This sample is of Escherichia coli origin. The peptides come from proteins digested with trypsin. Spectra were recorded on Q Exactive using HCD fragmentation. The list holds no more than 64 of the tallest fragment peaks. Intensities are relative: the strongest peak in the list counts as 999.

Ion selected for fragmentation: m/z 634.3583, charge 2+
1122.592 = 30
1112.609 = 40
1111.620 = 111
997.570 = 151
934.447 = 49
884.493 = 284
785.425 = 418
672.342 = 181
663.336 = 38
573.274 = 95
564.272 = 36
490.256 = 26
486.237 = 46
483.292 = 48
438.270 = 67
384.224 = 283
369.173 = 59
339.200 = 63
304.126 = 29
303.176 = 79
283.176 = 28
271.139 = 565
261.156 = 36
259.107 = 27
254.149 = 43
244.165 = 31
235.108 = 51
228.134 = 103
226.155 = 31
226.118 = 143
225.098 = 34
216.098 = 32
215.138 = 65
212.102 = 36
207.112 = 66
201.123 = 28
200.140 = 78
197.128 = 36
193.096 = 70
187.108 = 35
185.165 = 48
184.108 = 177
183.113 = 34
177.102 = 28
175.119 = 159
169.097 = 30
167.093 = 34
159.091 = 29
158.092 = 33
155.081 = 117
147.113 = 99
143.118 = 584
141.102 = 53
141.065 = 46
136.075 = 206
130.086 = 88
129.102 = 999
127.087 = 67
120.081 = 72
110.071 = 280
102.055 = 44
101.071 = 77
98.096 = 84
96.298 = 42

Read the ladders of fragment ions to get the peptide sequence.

Precursor neutral mass is 1266.702 Da (m/z 634.3583, charge state 2+).

Reading from the C-terminal end, the y series starts at water plus a proton (19.018):
y1 175.119: +156.101 = R
y ion 486.237: +311.118 = a stretch that the mass alone does not identify
y ion 573.274: +87.037 = S
y ion 672.342: +99.068 = V
y ion 785.425: +113.083 = L/I
y ion 884.493: +99.068 = V
y ion 997.570: +113.077 = L/I
y ion 1111.620: +114.050 = N
From the last y ion to the intact peptide (MH+): 156.09 = V with the terminal +57.02

b-ion ladder, read starting at the N-terminus, from a single proton (1.007):
b2 271.139: +270.132 = a gap that could be N + R
b3 384.224: +113.085 = L/I
b4 483.292: +99.068 = V

From these steps alone: (cam)-VNLVLVS[gap 311.118]R. Leu and Ile weigh the same, so both are written L.

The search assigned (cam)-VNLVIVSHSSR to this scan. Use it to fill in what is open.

The gap of 311.118 is HSS, calculated 311.123.
Whole peptide: calculated 1266.704 Da, measured 1266.702.

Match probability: 0.85
Assigned peaks: imm(H) (110.071), a1 (129.102), y1-NH3 (158.092), int VS-H2O (169.097), y1 (175.119), int VS (187.108), int NL-CO (200.140), int SH (225.098), int NL (228.134), b2 (271.139), b3 (384.224), b4 (483.292), y4 (486.237), y5 (573.274), y6 (672.342), y7 (785.425), y8 (884.493), y9 (997.570), y10 (1111.620)